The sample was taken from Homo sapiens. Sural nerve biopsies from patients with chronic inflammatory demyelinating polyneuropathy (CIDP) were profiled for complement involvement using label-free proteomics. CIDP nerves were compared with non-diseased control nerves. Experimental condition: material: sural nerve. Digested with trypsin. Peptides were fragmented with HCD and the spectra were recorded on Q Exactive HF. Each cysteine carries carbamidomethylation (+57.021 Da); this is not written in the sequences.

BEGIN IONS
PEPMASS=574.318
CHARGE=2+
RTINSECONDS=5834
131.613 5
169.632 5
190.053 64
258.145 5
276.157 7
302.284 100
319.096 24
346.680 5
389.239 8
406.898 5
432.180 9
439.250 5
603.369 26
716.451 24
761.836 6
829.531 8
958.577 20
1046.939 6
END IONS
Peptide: [Acetyl]-M[Oxidation]ELITILEK
Est. probability: 99%
PTMs: acetylation on the N-terminus and oxidation on M1
Elemental formula: C51H90N10O17S
Theoretical neutral mass: 1146.6206 Da
Bonds covered: 6 of 8
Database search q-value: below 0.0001
Peak annotations:
* 190.053 = b(1)
* 258.145 = y(2)-H2O
* 276.157 = y(2)
* 319.096 = b(2)
* 389.239 = y(3)
* 432.180 = b(3)
* 603.369 = y(5)
* 716.451 = y(6)
* 829.531 = y(7)
* 958.577 = y(8)